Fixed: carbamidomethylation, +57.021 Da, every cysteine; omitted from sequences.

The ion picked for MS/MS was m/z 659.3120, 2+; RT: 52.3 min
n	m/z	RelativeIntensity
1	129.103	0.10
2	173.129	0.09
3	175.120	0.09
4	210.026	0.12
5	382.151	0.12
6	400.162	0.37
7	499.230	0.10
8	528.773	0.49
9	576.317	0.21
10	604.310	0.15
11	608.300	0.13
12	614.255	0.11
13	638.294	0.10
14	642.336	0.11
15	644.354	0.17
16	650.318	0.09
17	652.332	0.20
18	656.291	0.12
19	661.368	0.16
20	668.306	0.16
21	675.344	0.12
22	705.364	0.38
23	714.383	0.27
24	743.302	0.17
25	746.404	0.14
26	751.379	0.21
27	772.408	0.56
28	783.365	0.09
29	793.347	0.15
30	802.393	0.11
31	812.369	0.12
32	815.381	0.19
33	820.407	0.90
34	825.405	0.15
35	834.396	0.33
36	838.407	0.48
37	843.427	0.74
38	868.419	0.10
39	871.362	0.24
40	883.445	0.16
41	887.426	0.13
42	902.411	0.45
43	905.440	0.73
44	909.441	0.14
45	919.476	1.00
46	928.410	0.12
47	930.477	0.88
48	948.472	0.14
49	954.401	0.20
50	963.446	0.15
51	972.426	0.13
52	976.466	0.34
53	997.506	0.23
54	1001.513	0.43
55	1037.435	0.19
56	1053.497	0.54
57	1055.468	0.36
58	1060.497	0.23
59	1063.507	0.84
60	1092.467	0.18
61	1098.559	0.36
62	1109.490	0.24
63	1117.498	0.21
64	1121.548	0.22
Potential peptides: {"SISQSFTTM(ox)SGR": "highly likely, 90%"}
Formula: C53H88N16O21S
Monoisotopic mass: 1316.6031 Da
Error: +4.8 ppm
Share of listed intensity explained: 17%
Cleavages seen: 5 of 11
Peak labels: 173.129 a2, 175.120 y1, 604.310 y6-CH4SO, 650.318 b6, 668.306 y6, 751.379 y7-CH4SO, 815.381 y7, 834.396 b8-H2O, 838.407 y8-CH4SO, 902.411 y8, 1053.497 y10-CH4SO, 1117.498 y10

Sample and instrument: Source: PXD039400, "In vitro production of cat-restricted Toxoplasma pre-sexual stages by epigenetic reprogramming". Species listed for the study: Homo sapiens and Toxoplasma gondii RH. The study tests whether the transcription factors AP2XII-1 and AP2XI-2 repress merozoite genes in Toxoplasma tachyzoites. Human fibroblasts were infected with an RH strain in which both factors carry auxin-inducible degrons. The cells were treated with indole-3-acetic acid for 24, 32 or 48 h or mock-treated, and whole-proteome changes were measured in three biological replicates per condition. Sample conditions: strain: RH AP2XII-1 mAID / AP2XI-2 mAID; material: infected human foreskin fibroblast cells; genotype: AP2XII-1 and AP2XI-2 conditional double knockdown (auxin-inducible degron); treatment: indole-3-acetic acid (AP2 depletion); time: 48 h; medium: DMEM with 10% fetal bovine serum. Digestion: trypsin. Source instrument: Q Exactive HF.